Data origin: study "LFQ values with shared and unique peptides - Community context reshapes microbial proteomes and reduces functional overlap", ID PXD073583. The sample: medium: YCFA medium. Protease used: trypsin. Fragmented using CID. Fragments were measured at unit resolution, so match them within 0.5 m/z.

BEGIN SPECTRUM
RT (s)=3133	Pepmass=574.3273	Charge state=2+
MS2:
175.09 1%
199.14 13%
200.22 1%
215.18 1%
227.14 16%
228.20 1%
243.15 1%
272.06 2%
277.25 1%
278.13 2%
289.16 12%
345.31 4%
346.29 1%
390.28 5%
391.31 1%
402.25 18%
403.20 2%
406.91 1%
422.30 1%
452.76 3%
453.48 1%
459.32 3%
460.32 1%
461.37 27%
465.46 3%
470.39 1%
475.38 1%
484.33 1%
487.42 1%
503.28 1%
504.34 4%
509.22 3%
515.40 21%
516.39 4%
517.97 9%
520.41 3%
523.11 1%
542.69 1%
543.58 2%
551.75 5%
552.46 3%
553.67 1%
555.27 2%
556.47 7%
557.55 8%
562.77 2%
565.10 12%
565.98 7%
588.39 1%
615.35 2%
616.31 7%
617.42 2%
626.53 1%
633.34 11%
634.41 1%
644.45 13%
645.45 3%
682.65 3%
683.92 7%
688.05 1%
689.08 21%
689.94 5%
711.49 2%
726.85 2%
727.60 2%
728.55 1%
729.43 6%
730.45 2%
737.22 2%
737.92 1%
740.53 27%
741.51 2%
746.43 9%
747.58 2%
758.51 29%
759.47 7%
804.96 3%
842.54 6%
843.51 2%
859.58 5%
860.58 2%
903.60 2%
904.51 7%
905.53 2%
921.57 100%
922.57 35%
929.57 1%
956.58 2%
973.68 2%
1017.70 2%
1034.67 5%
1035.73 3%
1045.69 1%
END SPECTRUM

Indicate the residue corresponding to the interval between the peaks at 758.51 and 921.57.
The residue mass of tyrosine (Y) is 163.06, which matches the gap of 163.06.

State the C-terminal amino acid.
Arginine (R)

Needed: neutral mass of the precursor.
1146.640 Da, found by subtracting 1.00728 from the m/z and multiplying the difference by 2.

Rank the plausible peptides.
ILYNELLNR, near certain

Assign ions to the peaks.
a2 = 199.14 | b2 = 227.14 | y2-NH3 = 272.06 | y2 = 289.16 | b3 = 390.28 | b3+i = 391.31 | y3 = 402.25 | y3+i = 403.20 | y7(2+) = 461.37 | b4 = 504.34 | y4 = 515.40 | y4+i = 516.39 | y8(2+) = 517.97 | p-H2O(2+) = 565.10 | b5-NH3 = 616.31 | b5-NH3+i = 617.42 | b5 = 633.34 | b5+i = 634.41 | y5 = 644.45 | y5+i = 645.45 | b6-NH3 = 729.43 | b6-NH3+i = 730.45 | y6-H2O = 740.53 | b6 = 746.43 | b6+i = 747.58 | y6 = 758.51 | y6+i = 759.47 | b7-NH3 = 842.54 | b7-NH3+i = 843.51 | b7 = 859.58 | b7+i = 860.58 | y7-H2O = 903.60 | y7-NH3 = 904.51 | y7-NH3+i = 905.53 | y7 = 921.57 | y7+i = 922.57 | b8 = 973.68 | y8 = 1034.67 | y8+i = 1035.73